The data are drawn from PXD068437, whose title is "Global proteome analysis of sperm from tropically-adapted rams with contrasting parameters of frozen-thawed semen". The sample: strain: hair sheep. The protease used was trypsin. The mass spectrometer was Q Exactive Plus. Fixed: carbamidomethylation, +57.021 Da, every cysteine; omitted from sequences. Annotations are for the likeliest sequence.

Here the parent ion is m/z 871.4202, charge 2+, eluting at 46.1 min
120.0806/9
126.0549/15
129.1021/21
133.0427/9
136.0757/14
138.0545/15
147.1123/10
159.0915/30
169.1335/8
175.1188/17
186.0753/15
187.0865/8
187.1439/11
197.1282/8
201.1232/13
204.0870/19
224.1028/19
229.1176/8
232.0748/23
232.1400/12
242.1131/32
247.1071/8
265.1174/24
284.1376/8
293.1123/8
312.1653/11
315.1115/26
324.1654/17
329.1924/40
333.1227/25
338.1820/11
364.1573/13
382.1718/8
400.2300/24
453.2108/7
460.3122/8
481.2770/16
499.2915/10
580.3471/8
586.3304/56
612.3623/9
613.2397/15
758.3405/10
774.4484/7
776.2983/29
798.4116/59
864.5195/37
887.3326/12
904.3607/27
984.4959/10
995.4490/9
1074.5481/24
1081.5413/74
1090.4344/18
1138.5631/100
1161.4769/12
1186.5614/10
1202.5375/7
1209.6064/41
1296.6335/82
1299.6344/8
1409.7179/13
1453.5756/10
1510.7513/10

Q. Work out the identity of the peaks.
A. {"1138.5631": "y11", "1296.6335": "y13", "1081.5413": "y10", "798.4116": "y8", "586.3304": "y6", "1209.6064": "y12", "329.1924": "y3", "159.0915": "immonium W", "315.1115": "b3-H2O", "333.1227": "b3", "400.2300": "y4", "232.0748": "b2", "175.1188": "y1", "201.1232": "internal IS", "1409.7179": "y14", "232.1400": "y2", "312.1653": "y3-NH3", "984.4959": "y9", "1510.7513": "y15", "133.0427": "immonium C(cam)", "284.1376": "internal PW"}

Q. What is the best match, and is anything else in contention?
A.
1) ACTISAGPWPDSVAPGR | 99%